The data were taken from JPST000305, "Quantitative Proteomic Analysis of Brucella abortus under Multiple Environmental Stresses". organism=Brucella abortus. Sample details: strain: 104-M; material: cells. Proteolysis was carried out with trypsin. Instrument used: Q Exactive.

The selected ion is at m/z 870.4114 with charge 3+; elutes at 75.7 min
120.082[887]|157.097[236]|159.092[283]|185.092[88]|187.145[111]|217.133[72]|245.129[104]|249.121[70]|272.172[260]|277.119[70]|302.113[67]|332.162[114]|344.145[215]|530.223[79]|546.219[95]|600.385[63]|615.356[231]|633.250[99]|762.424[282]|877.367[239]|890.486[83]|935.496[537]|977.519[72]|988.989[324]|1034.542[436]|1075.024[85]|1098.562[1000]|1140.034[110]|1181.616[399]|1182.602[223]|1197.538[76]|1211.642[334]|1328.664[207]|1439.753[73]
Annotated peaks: 120.082 is Imm-F; 157.097 is a2; 185.092 is b2; 217.133 is PF-CO internal; 245.129 is PF internal; 249.121 is FE-CO internal; 272.172 is y2; 277.119 is FE internal; 332.162 is b3; 546.219 is PFEGD internal; 615.356 is y6; 633.250 is b6; 762.424 is y7; 877.367 is b8; 890.486 is y8; 977.519 is y9; 988.989 is y17^2; 1034.542 is y10; 1075.024 is y19^2; 1181.616 is y11; 1328.664 is y12
Proposed sequence: SPFEGDPFFEQFFGSQFGASKPR
ID confidence: 0.99
Molecular formula: C123H165N29O35 | Mass error: +3.9 ppm | Explained intensity: 58% | Backbone bonds with an ion: 13 of 22 | Taxon: Brucella abortus | Precursor neutral mass: 2608.212 Da | Order not shown by the fragments: S1-P2, G5-D6, P7-F8, F9-Q11, G18-K21, P22-R23